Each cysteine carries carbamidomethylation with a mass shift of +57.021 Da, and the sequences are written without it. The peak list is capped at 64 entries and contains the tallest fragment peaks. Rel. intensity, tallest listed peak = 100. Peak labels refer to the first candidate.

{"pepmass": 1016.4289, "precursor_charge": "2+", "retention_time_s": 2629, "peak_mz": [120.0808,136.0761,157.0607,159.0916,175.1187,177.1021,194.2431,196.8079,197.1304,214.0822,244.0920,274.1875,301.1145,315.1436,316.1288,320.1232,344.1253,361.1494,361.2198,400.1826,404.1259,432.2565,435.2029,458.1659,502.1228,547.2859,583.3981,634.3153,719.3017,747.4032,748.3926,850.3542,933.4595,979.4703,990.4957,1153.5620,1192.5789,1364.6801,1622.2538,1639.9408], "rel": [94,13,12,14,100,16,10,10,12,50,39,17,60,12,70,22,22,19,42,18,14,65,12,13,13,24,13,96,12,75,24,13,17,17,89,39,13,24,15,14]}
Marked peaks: 175.1187 -> y1, 634.3153 -> y6, 120.0808 -> imm F, 990.4957 -> y9, 747.4032 -> y7, 432.2565 -> y4, 214.0822 -> b2, 361.2198 -> y3, 244.0920 -> internal-DQ, 1153.5620 -> y10, 547.2859 -> y5, 344.1253 -> b3-NH3, 320.1232 -> internal-GFD, 361.1494 -> b3, 274.1875 -> y2, 159.0916 -> imm W, 404.1259 -> internal-DQC, 458.1659 -> b4-H2O, 136.0761 -> imm Y, 157.0607 -> b1
Putative peptide: [Acetyl]-NGFDQCDYGWLSDASVR
Confidence in the match: 0.99
Molecular formula: C87H122N24O31S; Error: +0.2 ppm; Bonds covered: 12 of 16; Taxon: Homo sapiens; Observed mass: 2030.843 Da; Stretches of unproven order: D4-D7, G9-W10

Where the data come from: The specimen is from Homo sapiens. Experimental condition: run type: fraction series; material: post-mortem brain tissue; clinical group: dementia; fraction: ERLIC fraction 15. Digestion protease: trypsin. Fragmentation: HCD.